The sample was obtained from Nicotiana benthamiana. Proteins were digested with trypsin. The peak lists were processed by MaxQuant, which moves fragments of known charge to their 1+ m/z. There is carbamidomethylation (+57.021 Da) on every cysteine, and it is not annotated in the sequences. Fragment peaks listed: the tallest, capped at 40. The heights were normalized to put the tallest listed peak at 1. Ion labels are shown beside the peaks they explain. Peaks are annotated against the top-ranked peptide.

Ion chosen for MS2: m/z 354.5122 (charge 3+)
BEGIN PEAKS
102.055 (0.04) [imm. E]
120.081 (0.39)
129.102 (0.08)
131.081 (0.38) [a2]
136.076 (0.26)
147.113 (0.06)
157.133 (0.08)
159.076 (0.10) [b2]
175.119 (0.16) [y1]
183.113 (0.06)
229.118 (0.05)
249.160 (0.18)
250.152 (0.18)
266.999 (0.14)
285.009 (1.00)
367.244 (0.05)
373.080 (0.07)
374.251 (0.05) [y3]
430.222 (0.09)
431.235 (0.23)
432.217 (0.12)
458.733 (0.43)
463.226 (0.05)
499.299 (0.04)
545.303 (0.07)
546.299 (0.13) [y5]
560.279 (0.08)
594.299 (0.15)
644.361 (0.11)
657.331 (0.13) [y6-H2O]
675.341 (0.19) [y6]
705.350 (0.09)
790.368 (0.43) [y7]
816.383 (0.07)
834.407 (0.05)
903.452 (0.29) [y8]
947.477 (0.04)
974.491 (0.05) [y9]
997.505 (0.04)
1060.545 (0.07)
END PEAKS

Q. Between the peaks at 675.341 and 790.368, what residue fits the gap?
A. Delta = 115.027; match: aspartate (D) (residue mass 115.027).

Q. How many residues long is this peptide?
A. 10 residues in total.

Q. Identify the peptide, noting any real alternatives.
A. SALDEGDKAR (99%)

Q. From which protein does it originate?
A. Pre-mRNA-processing protein 40C isoform X1 (LOC107826384, A0AC58SDF4, Nicotiana tabacum), residues 1031 to 1040.

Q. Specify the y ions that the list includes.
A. y1, y3, y5, y6, y7, y8 and y9.

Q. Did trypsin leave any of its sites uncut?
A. The sequence shows 1: after K8.